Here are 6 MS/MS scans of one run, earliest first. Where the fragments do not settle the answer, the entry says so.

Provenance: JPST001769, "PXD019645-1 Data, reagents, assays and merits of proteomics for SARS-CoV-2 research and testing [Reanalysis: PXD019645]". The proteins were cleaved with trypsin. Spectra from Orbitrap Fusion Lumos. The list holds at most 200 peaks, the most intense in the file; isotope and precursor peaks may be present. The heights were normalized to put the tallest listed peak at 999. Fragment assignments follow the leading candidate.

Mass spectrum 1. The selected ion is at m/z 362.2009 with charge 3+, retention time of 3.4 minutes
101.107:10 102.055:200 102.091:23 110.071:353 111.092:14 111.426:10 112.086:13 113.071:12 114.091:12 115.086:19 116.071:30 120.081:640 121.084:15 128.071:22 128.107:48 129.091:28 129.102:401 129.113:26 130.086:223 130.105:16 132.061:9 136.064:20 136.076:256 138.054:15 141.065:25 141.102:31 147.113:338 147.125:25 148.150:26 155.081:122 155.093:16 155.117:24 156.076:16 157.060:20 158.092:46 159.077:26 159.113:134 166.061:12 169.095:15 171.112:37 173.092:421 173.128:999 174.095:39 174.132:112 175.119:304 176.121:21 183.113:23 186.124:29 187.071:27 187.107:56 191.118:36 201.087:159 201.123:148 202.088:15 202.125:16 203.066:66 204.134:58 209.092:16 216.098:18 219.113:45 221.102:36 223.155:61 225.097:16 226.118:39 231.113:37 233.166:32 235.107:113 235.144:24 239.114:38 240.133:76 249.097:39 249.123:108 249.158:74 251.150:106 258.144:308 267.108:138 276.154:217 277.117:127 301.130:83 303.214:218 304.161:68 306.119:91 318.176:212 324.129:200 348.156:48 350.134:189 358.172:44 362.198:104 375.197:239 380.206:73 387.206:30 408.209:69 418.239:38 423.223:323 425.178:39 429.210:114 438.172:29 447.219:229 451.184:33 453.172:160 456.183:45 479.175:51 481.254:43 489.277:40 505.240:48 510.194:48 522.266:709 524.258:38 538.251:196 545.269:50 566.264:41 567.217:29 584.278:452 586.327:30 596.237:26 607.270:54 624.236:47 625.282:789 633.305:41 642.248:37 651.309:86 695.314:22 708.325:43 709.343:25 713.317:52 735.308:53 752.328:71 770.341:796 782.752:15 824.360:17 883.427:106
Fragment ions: no ion series assigned
Call: unidentified

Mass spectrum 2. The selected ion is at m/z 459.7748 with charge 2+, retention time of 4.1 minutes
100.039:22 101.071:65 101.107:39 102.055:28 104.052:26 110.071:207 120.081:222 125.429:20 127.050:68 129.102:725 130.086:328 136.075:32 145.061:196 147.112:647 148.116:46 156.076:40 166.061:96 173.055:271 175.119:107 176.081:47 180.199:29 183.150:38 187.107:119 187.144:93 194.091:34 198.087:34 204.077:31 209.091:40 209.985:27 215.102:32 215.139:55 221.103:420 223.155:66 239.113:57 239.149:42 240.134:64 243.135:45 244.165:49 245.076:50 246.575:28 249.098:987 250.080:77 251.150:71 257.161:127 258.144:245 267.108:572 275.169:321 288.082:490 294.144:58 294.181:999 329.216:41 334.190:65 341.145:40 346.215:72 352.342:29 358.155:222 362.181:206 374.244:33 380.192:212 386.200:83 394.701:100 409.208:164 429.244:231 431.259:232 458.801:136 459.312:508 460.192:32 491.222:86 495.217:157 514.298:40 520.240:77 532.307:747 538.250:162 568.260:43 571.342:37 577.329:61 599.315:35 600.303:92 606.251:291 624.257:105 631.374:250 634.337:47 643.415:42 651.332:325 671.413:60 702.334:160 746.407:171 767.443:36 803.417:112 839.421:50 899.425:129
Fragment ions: no ion series assigned
Call: no reliable match

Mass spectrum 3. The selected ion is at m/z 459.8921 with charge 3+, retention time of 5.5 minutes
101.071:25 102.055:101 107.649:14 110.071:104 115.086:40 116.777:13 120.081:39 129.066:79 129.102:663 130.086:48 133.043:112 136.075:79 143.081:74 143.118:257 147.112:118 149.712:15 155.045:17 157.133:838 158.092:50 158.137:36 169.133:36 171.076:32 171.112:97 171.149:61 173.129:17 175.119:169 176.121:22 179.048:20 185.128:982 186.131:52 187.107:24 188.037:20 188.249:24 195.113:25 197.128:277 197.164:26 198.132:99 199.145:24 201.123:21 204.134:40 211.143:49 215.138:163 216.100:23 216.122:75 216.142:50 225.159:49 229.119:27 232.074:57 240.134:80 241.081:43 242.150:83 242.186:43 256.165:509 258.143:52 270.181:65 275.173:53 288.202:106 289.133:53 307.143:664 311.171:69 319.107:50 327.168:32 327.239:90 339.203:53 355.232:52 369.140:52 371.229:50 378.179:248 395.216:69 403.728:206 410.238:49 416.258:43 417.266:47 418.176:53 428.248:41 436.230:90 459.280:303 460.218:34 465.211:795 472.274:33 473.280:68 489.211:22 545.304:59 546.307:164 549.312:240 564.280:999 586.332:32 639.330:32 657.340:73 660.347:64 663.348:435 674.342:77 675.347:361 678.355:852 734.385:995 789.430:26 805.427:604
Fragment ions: no ion series assigned
Call: unknown

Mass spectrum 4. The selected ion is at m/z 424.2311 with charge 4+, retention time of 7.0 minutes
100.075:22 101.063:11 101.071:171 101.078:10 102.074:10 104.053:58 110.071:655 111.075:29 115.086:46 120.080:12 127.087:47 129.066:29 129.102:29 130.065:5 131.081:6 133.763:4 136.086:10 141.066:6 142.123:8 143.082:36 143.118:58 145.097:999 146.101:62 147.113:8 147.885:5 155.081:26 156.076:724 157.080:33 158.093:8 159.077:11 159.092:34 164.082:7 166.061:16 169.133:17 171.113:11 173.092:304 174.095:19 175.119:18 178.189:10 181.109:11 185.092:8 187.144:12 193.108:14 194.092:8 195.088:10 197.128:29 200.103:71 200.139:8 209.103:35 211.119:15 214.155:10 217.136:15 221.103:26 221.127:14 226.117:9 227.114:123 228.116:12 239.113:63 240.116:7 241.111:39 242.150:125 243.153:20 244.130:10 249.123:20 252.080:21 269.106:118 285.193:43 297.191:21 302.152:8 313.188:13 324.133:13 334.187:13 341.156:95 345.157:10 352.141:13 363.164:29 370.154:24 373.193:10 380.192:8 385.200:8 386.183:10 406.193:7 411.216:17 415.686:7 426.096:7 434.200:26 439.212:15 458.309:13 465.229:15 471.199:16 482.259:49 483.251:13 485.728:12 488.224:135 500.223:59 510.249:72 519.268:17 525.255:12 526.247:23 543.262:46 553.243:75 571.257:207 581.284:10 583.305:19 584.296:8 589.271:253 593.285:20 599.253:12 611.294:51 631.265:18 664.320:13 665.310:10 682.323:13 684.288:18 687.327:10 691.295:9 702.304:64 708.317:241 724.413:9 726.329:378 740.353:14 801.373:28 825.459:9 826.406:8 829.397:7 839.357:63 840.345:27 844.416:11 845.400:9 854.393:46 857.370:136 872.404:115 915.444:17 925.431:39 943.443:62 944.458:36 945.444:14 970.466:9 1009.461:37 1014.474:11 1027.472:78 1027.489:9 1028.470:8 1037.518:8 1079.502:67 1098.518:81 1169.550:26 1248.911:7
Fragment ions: no ion series assigned
Call: unknown

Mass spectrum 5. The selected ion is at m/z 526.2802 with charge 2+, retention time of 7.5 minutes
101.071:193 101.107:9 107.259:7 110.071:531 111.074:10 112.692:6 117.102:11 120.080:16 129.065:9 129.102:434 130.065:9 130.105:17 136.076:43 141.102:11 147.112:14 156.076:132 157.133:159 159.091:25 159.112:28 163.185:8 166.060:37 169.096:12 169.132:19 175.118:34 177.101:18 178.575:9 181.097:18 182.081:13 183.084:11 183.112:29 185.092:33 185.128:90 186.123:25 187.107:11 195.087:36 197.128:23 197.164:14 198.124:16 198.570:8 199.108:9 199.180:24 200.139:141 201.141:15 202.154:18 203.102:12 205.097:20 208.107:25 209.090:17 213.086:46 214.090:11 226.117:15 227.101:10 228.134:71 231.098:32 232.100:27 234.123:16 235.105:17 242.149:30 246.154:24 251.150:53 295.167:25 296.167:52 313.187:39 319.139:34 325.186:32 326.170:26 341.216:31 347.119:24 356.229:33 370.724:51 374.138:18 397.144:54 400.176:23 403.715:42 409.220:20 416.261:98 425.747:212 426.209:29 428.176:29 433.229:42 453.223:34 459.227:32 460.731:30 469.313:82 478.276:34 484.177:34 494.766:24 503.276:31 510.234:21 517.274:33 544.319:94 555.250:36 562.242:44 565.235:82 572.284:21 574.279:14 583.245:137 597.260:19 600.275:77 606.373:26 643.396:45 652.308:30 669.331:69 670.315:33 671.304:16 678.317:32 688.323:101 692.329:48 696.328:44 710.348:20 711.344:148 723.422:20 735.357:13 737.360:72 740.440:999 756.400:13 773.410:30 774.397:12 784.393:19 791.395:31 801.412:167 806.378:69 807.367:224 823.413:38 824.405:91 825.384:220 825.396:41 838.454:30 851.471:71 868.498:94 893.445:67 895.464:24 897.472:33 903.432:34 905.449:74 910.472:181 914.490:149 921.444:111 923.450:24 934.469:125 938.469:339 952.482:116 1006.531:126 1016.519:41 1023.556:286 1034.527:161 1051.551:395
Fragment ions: no ion series assigned
Call: no peptide assigned

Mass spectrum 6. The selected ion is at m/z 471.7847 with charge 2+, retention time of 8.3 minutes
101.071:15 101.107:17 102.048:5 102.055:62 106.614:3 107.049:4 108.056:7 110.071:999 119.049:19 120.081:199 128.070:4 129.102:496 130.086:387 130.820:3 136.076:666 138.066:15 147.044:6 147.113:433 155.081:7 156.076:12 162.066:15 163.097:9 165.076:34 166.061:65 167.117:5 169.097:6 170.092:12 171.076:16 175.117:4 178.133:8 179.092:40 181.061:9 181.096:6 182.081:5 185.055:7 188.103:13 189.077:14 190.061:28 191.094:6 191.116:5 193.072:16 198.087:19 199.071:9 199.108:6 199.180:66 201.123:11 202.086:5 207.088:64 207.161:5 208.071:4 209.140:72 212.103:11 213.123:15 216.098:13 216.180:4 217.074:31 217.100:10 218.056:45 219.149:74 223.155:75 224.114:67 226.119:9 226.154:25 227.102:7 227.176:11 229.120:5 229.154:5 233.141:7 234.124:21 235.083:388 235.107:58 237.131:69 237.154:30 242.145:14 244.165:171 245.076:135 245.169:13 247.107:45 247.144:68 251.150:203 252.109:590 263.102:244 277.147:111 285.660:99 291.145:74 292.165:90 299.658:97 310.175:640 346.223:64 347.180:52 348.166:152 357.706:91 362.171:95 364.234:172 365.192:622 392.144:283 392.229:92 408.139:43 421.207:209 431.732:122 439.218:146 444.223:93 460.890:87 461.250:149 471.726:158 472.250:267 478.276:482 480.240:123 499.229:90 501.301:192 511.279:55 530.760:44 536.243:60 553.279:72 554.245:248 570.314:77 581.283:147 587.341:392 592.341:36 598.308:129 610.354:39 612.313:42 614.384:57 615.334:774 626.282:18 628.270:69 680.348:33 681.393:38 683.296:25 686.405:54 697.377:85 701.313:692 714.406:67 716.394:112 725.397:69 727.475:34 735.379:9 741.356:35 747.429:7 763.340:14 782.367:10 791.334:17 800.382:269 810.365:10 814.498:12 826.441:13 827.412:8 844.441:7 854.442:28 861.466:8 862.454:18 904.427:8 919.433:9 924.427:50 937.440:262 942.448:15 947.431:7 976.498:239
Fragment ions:
y(1)+ +K: 147.113
y(2)+ +P: 244.165
y(5)+ +SVA: 501.301
y(6)+ +L: 614.384
y(7)+ +L: 727.475
y(7)++: 364.234
y(8)+ +S: 814.498
b(2)+ +QS: 216.098
y(1)-H2O+: 129.102
y(1)-NH3+: 130.086
y(2)-H2O+: 226.154
y(5)-H2O++: 242.145
b(2)-H2O+: 198.087
b(2)-NH3+: 199.071
b(5)-H2O+: 511.279
b(6)-H2O+: 610.354
b(7)-H2O+: 681.393
a(1)+: 101.071
a(2)+: 188.103
immonium K: 101.107
y(2)+ M+1: 245.169
Call: QSLLSVAPK
Chance of being right: 0.70